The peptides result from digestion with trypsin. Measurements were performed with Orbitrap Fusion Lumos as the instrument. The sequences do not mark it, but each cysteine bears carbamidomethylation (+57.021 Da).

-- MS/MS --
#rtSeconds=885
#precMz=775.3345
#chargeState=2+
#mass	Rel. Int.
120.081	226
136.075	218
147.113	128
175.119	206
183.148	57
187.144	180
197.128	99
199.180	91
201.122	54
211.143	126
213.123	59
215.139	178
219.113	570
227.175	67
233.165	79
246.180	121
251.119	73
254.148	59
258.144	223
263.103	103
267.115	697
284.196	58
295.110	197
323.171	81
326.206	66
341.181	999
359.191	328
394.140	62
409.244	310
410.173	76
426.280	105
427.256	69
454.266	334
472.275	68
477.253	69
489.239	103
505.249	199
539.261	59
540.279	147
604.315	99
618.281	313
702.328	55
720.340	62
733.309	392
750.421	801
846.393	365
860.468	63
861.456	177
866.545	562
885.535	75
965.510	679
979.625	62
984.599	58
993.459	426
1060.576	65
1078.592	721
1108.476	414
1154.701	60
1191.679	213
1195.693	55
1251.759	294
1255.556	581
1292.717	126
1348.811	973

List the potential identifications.
YMFDFLDEQADR 99%

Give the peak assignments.
mz,ion
267.115,a2
1255.556,y10
993.459,y8
733.309,y6
846.393,y7
618.281,y5
120.081,immonium F
136.075,immonium Y
175.119,y1
295.110,b2
489.239,y4
410.173,internal FDF
394.140,internal MFD

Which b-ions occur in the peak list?
b2.

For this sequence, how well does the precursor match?
The theoretical value, m/z 775.3350, yields a relative error of -0.7 ppm.

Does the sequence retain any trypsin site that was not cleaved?
Missed cleavages: none.